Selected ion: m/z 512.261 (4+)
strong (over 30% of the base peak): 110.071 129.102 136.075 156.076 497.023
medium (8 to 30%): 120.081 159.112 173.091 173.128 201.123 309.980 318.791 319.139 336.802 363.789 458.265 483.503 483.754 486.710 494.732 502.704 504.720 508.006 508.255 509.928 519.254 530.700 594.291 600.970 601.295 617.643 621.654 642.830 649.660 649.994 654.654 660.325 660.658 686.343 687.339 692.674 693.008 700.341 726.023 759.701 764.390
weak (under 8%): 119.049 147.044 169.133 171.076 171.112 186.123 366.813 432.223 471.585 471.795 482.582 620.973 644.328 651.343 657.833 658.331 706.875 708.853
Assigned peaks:
136.08 → immonium Y
156.08 → y1+
110.07 → immonium H
519.25 → y4+
483.75 → y15++++ 13C
319.14 → y2+
601.30 → b5+
700.34 → b11++
483.50 → y15++++
201.12 → a2+
764.39 → b12++
509.93 → b12+++
508.26 → precursor-NH3++++ 13C
687.34 → y6-NH3+
508.01 → precursor-NH3++++
482.58 → y11+++
432.22 → y3+
Ranked matches: {"DIRSEYKRMYGKSLYH": "90%"}
Modifications: none
Share of listed intensity explained: 40%
Backbone bonds with an ion: 7 of 15
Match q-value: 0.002
Protein match: Annexin A11 (ANXA11, P50995)
Protein positions: 468-483

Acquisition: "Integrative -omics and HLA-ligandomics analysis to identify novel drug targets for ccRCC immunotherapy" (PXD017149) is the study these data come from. The material is from Homo sapiens. Sample conditions: material: tumor tissue; clinical group: clear cell renal cell carcinoma; extract: HLA class II peptides (Tü39 and L243 immunoprecipitation). No digest: the peptides were measured without adding a protease. Mass spectrometer LTQ Orbitrap, fragmentation HCD.